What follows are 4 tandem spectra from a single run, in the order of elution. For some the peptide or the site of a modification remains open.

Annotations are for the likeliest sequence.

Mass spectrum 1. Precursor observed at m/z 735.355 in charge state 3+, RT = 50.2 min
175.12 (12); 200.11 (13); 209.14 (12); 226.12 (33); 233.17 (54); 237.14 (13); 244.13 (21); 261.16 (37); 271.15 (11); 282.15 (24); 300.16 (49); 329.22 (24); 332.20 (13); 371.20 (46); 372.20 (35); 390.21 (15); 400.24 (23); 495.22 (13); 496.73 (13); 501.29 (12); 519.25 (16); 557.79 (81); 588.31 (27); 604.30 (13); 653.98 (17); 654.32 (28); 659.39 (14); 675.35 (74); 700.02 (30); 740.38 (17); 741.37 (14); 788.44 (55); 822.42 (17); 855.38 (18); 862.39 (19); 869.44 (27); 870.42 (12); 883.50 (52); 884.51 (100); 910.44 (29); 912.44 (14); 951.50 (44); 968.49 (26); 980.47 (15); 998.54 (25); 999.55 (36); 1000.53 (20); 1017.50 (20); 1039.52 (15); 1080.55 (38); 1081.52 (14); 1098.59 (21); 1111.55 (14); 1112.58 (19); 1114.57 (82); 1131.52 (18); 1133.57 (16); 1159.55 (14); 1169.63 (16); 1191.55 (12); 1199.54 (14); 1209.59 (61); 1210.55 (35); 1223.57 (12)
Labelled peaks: no ion series assigned
Matches: no confident match

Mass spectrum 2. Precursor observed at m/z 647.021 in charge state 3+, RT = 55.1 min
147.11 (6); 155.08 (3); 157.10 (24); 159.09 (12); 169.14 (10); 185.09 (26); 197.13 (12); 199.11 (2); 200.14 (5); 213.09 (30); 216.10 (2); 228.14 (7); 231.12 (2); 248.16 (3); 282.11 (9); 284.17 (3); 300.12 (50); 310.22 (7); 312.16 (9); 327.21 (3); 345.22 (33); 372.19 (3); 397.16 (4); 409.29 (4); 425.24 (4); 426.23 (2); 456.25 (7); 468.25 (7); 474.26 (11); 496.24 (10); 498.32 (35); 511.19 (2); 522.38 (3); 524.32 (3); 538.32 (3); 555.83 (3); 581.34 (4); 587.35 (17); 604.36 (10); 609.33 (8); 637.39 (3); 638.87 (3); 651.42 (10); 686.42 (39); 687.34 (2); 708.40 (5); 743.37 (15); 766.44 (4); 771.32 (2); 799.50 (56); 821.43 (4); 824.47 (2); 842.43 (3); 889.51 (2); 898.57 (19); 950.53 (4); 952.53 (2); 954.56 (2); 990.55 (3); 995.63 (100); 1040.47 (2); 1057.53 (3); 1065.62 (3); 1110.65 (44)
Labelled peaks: no ion series assigned
Matches: not identified

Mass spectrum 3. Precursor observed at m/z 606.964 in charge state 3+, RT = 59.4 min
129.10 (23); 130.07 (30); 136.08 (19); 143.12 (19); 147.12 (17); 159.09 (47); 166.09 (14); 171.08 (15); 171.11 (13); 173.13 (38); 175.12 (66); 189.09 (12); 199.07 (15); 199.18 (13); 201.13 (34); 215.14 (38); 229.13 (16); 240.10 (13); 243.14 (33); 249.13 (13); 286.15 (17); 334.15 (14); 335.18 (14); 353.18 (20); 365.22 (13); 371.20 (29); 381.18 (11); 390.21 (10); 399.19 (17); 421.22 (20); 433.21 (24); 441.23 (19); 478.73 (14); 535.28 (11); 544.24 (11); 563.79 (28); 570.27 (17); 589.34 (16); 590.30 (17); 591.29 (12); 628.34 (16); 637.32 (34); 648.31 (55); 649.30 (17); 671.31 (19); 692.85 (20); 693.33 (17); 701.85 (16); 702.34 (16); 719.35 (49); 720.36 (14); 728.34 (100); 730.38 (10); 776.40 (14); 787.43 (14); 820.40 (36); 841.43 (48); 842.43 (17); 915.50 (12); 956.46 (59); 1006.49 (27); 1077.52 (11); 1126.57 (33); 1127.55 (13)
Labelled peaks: no ion series assigned
Matches: no reliable match

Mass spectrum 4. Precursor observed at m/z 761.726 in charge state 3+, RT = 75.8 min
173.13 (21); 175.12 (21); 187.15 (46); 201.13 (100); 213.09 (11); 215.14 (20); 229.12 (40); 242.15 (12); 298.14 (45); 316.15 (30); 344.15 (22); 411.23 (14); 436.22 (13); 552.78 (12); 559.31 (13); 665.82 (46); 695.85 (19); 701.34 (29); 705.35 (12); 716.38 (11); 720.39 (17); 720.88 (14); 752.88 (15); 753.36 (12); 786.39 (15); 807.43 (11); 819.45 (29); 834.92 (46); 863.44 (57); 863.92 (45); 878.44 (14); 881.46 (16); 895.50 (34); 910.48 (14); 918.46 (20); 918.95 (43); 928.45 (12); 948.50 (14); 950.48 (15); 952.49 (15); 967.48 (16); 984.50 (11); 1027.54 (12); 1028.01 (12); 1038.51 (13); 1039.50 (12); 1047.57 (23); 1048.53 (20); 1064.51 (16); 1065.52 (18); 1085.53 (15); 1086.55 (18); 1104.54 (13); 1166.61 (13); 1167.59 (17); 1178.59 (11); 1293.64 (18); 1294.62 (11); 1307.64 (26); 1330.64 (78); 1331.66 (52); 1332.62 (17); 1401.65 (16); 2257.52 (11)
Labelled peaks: no ion series assigned
Matches: no reliable match

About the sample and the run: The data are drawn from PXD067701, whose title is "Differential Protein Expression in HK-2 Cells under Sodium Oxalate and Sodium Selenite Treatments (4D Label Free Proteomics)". This sample is of Homo sapiens origin. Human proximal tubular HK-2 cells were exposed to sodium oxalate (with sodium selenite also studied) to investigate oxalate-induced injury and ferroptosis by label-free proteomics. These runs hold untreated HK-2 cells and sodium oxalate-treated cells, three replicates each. Experimental condition: strain: HK-2; material: cells; treatment: sodium oxalate. Enzymatic digestion was performed using trypsin. Run on Q Exactive, fragmented with HCD.